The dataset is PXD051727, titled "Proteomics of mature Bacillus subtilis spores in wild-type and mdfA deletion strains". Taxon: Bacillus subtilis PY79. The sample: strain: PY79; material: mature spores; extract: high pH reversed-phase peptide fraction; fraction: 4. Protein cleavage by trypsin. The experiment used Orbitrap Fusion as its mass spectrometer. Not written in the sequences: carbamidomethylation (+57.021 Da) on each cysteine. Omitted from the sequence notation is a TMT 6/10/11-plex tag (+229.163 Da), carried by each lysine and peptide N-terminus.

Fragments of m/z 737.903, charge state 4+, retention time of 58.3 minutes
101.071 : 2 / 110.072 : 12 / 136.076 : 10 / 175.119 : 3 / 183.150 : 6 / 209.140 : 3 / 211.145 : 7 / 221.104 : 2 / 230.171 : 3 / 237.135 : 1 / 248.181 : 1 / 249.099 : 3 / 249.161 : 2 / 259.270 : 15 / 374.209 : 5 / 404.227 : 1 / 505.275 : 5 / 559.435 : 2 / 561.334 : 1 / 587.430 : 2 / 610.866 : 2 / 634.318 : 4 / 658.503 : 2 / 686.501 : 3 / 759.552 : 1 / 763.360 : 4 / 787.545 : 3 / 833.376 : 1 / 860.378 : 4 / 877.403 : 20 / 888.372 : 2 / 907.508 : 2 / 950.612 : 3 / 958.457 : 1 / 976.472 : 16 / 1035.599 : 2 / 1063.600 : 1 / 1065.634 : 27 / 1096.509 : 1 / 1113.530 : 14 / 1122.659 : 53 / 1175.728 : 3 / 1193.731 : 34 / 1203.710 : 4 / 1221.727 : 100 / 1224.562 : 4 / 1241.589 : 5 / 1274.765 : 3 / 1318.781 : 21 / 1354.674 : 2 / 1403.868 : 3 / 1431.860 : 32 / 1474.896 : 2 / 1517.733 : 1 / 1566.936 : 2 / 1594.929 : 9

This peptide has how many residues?
22 residues in total.

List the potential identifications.
KVTYN(+0.98)GVPIYIQHVNEETGTAR (very strong)

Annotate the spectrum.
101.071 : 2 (imm. Q) / 110.072 : 12 (imm. H) / 136.076 : 10 (imm. Y) / 175.119 : 3 (y1) / 183.150 : 6 (internal-PI-CO) / 209.140 : 3 (internal-HV-CO) / 211.145 : 7 (internal-PI) / 221.104 : 2 (?) / 230.171 : 3 (tag ion) / 237.135 : 1 (internal-HV) / 248.181 : 1 (?) / 249.099 : 3 (?) / 249.161 : 2 (?) / 259.270 : 15 (?) / 374.209 : 5 (internal-PIY) / 404.227 : 1 (y4) / 505.275 : 5 (y5) / 559.435 : 2 (a1) / 561.334 : 1 (?) / 587.430 : 2 (b1) / 610.866 : 2 (?) / 634.318 : 4 (y6) / 658.503 : 2 (a2) / 686.501 : 3 (b2) / 759.552 : 1 (a3) / 763.360 : 4 (y7) / 787.545 : 3 (b3) / 833.376 : 1 (?) / 860.378 : 4 (y8-NH3) / 877.403 : 20 (y8) / 888.372 : 2 (?) / 907.508 : 2 (?) / 950.612 : 3 (b4) / 958.457 : 1 (y9-H2O) / 976.472 : 16 (y9) / 1035.599 : 2 (?) / 1063.600 : 1 (?) / 1065.634 : 27 (b5) / 1096.509 : 1 (y10-NH3) / 1113.530 : 14 (y10) / 1122.659 : 53 (b6) / 1175.728 : 3 (?) / 1193.731 : 34 (a7) / 1203.710 : 4 (b7-H2O) / 1221.727 : 100 (b7) / 1224.562 : 4 (y11-NH3) / 1241.589 : 5 (y11) / 1274.765 : 3 (?) / 1318.781 : 21 (b8) / 1354.674 : 2 (y12) / 1403.868 : 3 (a9) / 1431.860 : 32 (b9) / 1474.896 : 2 (?) / 1517.733 : 1 (y13) / 1566.936 : 2 (a10) / 1594.929 : 9 (b10)